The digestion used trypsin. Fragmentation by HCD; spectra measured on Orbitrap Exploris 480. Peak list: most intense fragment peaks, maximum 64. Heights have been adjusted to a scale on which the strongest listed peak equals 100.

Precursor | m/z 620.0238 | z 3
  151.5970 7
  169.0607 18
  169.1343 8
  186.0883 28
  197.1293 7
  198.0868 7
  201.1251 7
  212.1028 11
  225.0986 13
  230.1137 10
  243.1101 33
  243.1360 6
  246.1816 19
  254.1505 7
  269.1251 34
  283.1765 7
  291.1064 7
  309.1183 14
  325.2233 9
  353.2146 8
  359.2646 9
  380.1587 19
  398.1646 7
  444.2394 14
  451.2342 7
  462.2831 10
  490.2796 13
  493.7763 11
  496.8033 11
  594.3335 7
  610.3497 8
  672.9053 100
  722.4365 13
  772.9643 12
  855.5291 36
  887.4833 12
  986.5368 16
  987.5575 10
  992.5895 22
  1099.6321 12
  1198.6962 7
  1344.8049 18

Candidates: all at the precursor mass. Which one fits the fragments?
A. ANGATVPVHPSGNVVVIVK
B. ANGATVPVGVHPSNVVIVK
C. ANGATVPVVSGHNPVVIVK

It's B: ANGATVPVGVHPSNVVIVK. Match counts for b and y ions: 8 for A, 11 for B and 8 for C.

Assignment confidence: 99%
Marked peaks:
169.0607: b2-17
169.1343: VP-28 internal
186.0883: b2
197.1293: VP internal
201.1251: TV internal
212.1028: GAT-18 internal
225.0986: b3-18
230.1137: GAT internal
243.1101: b3
246.1816: y2
254.1505: PVG internal
359.2646: y3
398.1646: b5-17
490.2796: PVGVH internal
496.8033: y9^2+
672.9053: y13^2+
722.4365: y14^2+
772.9643: y15^2+
855.5291: y8
992.5895: y9
1344.8049: y13